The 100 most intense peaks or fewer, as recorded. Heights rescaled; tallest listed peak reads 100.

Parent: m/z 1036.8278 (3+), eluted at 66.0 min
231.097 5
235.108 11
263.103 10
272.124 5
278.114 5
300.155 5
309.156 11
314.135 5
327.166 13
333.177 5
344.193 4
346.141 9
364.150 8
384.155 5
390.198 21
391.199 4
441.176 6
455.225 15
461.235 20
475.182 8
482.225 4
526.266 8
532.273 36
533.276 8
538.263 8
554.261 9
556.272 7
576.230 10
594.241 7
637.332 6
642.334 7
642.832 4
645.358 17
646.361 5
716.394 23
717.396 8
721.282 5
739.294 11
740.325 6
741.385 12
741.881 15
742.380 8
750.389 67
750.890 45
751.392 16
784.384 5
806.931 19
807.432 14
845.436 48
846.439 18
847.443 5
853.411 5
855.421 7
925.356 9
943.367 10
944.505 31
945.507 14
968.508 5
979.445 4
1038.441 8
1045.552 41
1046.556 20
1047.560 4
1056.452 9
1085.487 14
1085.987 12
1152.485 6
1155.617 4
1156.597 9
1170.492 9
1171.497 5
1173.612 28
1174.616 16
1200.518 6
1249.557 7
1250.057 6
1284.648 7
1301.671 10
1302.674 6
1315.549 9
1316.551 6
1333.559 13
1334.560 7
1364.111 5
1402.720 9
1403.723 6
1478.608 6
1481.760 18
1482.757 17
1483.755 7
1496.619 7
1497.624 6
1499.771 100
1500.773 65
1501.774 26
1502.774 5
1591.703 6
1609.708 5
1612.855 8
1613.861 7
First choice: DFTETYGELGGYYLPTQQTVEAIAAGGEK (0.99)
Modifications: none
Theoretical neutral mass: 3107.4611 Da
Cleavages seen: 21 of 28
Source protein: Slr1900 protein (slr1900, P73328)
Protein's organism: Synechocystis sp.
Fragment ions: y3 333.18; y4 390.20; y5 461.24; y6 532.27; y7 645.36; y8 716.39; y9 845.44; y10 944.51; y11 1045.55; y12 1173.61; y13 1301.67; y14 1402.72; y15 1499.77; y15 2+ 750.39; y16 1612.86; y16 2+ 806.93; b2 263.10; b3 364.15; b5 594.24; b8 943.37; b9 1056.45; b11 1170.49; b12 1333.56; b13 1496.62; b14 1609.71; y13-NH3 1284.65; y13-H2O 2+ 642.33; y15-H2O 1481.76; y15-H2O 2+ 741.39; y15-NH3 2+ 741.88; b3-H2O 346.14; b4-H2O 475.18; b5-H2O 576.23; b6-H2O 739.29; b8-H2O 925.36; b9-H2O 1038.44; b11-H2O 1152.49; b12-H2O 1315.55; b13-H2O 1478.61; b14-H2O 1591.70; a2 235.11; internal TE 231.10; internal GGY 278.11; internal GEL 300.16; internal PTQ-H2O 309.16; internal PTQ 327.17; internal GYY 384.16; internal LGGY 391.20; internal GGYY 441.18; internal PTQQ 455.23; internal PTQQT 556.27; y6 isotope 533.28; y13-H2O 2+ isotope 642.83; y7 isotope 646.36; y8 isotope 717.40; y15-NH3 2+ isotope 742.38; y15 2+ isotope 750.89; y15 2+ 2nd isotope 751.39; y16 2+ isotope 807.43; y9 isotope 846.44; y9 2nd isotope 847.44; y10 isotope 945.51; y11 isotope 1046.56; y11 2nd isotope 1047.56; b11 isotope 1171.50; y12 isotope 1174.62; y13 isotope 1302.67; b12-H2O isotope 1316.55; b12 isotope 1334.56; y14 isotope 1403.72; y15-H2O isotope 1482.76; y15-H2O 2nd isotope 1483.76; b13 isotope 1497.62; y15 isotope 1500.77; y15 2nd isotope 1501.77; y15 3rd isotope 1502.77; y16 isotope 1613.86

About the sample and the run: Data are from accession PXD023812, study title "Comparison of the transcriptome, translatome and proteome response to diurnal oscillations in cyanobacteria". The origin of the sample is Synechocystis sp. PCC 6803 substr. GT-I. The protease here was trypsin. Instrument used: Q Exactive HF. Fragmentation used: HCD.